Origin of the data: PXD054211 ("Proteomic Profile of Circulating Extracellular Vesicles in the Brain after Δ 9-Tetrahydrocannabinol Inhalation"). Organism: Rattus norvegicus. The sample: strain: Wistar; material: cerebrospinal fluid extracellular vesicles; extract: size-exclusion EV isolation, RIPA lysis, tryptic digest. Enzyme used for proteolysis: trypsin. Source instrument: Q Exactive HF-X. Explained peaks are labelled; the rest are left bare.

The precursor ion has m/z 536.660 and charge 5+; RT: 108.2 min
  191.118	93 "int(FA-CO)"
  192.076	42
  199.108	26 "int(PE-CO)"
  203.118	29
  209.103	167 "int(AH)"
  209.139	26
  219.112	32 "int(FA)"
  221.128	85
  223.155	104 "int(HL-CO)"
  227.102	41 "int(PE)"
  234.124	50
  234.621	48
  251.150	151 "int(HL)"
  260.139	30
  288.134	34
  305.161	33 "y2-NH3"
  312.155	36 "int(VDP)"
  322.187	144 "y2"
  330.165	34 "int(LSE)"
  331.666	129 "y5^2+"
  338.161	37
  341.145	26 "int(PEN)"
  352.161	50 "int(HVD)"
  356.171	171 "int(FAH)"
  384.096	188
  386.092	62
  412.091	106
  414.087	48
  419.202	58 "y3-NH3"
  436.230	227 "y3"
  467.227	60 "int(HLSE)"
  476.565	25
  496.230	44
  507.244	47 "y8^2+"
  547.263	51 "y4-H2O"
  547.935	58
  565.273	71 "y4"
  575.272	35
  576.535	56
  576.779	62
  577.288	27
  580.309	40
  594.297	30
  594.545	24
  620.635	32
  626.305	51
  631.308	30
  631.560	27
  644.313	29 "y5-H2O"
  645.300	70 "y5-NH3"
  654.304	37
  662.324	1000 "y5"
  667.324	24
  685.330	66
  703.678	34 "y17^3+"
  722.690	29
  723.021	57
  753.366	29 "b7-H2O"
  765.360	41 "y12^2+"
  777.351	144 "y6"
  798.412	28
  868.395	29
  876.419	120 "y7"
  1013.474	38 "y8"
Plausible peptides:
  [Carbamidomethyl]-GTFAHLSELHC[Carbamidomethyl]DKLHVDPENFR, 15%
  GTFAH[Carbamidomethyl]LSELHC[Carbamidomethyl]DKLHVDPENFR, 10%
  GTFAHLSELH[Carbamidomethyl]C[Carbamidomethyl]DKLHVDPENFR, 5%
Too few site-determining ions to place the modification firmly.
Neutral mass: 2678.264 Da